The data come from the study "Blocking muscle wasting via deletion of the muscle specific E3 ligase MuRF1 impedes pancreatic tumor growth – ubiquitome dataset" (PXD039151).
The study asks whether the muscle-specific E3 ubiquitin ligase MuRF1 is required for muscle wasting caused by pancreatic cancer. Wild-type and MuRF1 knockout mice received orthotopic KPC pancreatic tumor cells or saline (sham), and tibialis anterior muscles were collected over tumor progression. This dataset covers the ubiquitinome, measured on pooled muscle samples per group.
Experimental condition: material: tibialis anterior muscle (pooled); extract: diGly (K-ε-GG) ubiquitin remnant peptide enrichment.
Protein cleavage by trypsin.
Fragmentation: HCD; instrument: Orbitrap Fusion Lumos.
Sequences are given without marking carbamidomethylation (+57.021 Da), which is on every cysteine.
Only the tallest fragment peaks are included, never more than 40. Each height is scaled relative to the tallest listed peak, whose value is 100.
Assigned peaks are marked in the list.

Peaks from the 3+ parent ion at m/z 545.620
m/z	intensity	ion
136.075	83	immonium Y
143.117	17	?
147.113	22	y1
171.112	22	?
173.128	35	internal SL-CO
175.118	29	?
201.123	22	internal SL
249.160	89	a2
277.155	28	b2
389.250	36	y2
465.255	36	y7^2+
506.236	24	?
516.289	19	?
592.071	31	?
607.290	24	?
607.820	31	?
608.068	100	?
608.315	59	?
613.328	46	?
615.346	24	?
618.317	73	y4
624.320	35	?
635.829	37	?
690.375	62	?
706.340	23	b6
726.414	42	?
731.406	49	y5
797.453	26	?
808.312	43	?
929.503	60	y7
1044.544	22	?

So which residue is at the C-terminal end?
Lysine (K).

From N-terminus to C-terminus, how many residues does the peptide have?
It has 13 residues.

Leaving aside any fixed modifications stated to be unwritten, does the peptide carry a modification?
Yes, record a diglycine remnant of ubiquitin on K12.

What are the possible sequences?
1. LYSLNDPTLNDK(gg)K - 0.98

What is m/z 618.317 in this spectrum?
The signal at m/z 618.317 is annotated y4: the last 4 residues (NDKK), charge 1+.

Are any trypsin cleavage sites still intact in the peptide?
None were missed.

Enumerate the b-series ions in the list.
b2 and b6.